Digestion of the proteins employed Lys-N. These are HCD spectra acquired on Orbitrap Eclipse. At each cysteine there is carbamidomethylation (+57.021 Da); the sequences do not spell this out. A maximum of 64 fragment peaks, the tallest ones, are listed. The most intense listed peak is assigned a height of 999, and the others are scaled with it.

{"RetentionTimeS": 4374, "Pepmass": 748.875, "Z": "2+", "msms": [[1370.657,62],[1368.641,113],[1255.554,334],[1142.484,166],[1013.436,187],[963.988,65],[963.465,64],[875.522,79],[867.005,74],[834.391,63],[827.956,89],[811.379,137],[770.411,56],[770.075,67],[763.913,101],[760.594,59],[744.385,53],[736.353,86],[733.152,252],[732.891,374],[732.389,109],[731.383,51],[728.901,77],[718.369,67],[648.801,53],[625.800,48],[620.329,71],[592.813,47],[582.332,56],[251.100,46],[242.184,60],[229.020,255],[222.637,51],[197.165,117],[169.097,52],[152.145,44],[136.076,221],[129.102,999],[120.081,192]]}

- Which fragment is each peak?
  811.379 y5, 1013.436 y7 +SD, 1142.484 y8 +E, 1255.554 y9 +L, 1368.641 y10 +L, 242.184 b2 +KL, 120.081 immonium F, 136.076 immonium Y

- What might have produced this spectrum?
  KLLESDYFRYY - confident, 99%